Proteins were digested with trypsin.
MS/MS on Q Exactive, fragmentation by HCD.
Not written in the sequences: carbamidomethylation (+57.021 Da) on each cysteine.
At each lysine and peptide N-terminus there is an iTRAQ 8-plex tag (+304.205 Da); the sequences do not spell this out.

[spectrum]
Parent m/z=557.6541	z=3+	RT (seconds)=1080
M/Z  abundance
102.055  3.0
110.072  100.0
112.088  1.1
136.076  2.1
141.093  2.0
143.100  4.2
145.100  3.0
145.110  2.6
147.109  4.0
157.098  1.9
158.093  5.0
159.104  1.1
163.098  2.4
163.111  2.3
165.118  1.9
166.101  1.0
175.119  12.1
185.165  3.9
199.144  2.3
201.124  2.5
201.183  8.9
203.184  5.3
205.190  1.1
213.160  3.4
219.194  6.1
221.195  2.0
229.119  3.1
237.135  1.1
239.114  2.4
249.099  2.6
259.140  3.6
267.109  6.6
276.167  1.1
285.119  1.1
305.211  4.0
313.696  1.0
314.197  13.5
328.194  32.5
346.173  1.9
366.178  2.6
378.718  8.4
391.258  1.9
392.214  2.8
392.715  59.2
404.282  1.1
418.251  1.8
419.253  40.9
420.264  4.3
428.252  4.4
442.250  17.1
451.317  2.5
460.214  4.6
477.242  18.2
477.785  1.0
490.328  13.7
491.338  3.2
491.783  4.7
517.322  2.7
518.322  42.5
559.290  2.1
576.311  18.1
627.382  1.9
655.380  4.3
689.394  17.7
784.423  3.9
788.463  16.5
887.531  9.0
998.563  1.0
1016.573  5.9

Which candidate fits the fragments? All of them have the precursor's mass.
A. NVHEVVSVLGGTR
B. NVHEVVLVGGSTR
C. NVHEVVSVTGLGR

Candidate B: NVHEVVLVGGSTR.

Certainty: 99%
Peak assignments:
175.119 y1
276.167 y2
477.242 y5
576.311 y6
689.394 y7
788.463 y8
887.531 y9
1016.573 y10
419.253 b1
518.322 b2
655.380 b3
328.194 b3 2+
784.423 b4
392.715 b4 2+
442.250 b5 2+
491.783 b6 2+
158.093 y1-NH3
259.140 y2-NH3
346.173 y3-NH3
460.214 y5-NH3
559.290 y6-NH3
998.563 y10-H2O
391.258 a1
490.328 a2
627.382 a3
157.098 VG internal
185.165 VL-CO internal
199.144 VV internal
201.124 EV-CO internal
213.160 VL internal
229.119 EV internal
237.135 VH internal
239.114 HE-CO internal
249.099 HE-H2O internal
267.109 HE internal
366.178 VHE internal
102.055 Imm-E
110.072 Imm-H
112.088 Imm-R-NH3
305.211 cleaved tag